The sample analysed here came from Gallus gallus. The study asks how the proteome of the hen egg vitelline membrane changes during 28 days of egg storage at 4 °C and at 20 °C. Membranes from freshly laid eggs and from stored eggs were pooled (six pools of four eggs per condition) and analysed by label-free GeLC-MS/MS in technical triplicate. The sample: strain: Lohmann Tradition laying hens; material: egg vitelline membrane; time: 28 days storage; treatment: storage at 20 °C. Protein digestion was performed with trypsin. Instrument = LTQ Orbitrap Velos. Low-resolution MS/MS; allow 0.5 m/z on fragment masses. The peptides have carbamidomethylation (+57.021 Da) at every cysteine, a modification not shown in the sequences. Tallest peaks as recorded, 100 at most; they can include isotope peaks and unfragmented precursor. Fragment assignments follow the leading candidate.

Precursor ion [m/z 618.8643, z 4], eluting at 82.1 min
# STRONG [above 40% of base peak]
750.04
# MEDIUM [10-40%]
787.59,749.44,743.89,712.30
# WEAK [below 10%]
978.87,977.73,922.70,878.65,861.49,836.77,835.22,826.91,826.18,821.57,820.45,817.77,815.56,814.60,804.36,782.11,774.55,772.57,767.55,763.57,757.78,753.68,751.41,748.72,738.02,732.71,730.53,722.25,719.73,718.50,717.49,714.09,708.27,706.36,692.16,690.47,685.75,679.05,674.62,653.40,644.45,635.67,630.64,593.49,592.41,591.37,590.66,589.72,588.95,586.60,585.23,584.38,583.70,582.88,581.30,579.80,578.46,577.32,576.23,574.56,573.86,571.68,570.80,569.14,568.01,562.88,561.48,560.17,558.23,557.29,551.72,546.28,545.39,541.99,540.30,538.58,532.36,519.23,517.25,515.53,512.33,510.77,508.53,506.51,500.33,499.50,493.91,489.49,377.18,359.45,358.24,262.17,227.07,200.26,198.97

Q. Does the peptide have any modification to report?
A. No, there is none to report.

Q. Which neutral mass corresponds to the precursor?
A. First m/z − 1.00728, then × 4: 2471.428 Da.

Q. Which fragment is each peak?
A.
489.49 → b9^2+
635.67 → y11^2+
679.05 → y18^3+
692.16 → y12^2+
748.72 → y13^2+
749.44 → y20^3+
787.59 → y21^3+ or y7-NH3

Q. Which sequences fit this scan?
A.
1. LLLVRPEGVLIEKAHSSILCPK | 0.99

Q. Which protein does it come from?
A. Alpha-2-macroglobulin like 1 (A2ML1, A0A8V0ZQ48), residues 474 to 495.